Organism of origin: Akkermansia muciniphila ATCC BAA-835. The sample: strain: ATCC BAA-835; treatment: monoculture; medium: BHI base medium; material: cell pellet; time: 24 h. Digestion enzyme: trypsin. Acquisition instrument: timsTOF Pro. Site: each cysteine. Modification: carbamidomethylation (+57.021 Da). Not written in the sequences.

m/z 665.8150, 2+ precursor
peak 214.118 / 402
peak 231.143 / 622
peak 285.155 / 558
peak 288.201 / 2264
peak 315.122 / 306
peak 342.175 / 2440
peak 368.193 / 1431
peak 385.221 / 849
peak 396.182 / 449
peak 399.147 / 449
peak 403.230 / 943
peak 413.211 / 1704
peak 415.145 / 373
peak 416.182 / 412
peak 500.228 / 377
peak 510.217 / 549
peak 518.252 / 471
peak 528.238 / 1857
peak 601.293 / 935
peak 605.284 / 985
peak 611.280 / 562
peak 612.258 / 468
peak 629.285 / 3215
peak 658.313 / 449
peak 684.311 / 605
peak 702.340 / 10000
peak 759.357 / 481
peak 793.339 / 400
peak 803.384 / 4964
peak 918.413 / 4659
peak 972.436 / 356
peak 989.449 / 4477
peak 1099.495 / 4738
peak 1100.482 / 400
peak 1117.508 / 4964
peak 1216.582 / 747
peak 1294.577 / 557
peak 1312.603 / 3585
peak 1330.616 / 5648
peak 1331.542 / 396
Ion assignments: 288.20 y2 +LR; 403.23 y3 +D; 518.25 y4 +D; 605.28 y5 +S; 702.34 y6 +P; 803.38 y7 +T; 918.41 y8 +D; 989.45 y9 +A; 1117.51 y10 +Q; 1216.58 y11 +V; 214.12 b3 +GGV; 342.18 b4 +Q; 413.21 b5 +A; 528.24 b6 +D; 629.29 b7 +T; 385.22 y3-18; 1099.50 y10-18; 1100.48 y10-17; 396.18 b5-17; 611.28 b7-18; 612.26 b7-17; 601.29 a7; 1330.62 parent; 285.16 internal GVQ; 415.15 internal PSDD
Top candidate: GGVQADTPSDDLR - very high
Precursor error: -0.5 ppm; Intensity explained: 84%; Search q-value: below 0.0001; Order not fixed by the main ion series: L12-R13